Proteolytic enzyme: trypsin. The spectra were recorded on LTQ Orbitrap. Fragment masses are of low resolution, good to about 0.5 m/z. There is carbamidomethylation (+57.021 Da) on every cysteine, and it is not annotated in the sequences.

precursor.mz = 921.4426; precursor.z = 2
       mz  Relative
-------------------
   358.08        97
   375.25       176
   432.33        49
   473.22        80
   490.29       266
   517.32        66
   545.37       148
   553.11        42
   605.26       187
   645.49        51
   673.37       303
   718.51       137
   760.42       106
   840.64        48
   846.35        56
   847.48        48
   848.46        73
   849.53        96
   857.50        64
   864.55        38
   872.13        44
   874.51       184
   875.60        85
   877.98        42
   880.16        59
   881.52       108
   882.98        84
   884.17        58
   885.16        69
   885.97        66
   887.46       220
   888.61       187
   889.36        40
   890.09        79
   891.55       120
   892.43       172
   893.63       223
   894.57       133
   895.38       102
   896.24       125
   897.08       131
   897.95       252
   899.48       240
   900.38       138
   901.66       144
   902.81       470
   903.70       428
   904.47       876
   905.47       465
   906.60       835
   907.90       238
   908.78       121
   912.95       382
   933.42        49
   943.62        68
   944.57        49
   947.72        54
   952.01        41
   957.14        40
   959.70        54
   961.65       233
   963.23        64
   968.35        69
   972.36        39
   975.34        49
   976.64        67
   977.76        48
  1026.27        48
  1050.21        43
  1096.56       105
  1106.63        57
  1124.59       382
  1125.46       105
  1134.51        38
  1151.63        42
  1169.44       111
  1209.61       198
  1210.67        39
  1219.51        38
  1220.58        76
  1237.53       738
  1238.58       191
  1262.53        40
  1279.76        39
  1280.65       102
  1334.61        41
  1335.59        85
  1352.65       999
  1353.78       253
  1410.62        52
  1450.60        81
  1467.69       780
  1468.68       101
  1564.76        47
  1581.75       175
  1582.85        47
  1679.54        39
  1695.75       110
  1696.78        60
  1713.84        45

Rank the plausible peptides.
RQFIQSNSYIDDNNK, very strong, 99%

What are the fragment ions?
y3 +NNK (375.25) | y4 +D (490.29) | y5 +D (605.26) | y6 +I (718.51) | y7 +Y (881.52) | y10 +SNS (1169.44) | y12 +IQ (1410.62) | b3 +RQF (432.33) | b4 +I (545.37) | b5 +Q (673.37) | b6 +S (760.42) | b7 +N (874.51) | b8 +S (961.65) | b9 +Y (1124.59) | b10 +I (1237.53) | b11 +D (1352.65) | b12 +D (1467.69) | b13 +N (1581.75) | b14 +N (1695.75) | y4-NH3 (473.22) | y10-H2O (1151.63) | y11-NH3 (1280.65) | b7-NH3 (857.50) | b8-H2O (943.62) | b9-H2O (1106.63) | b10-NH3 (1220.58) | b11-H2O (1334.61) | b11-NH3 (1335.59) | b12-NH3 (1450.60) | b13-NH3 (1564.76) | a4 (517.32) | a5 (645.49) | a9 (1096.56) | a10 (1209.61) | b7 isotope (875.60) | b9 isotope (1125.46) | b10 isotope (1238.58) | b11 isotope (1353.78) | b12 isotope (1468.68) | b13 isotope (1582.85) | b14 isotope (1696.78)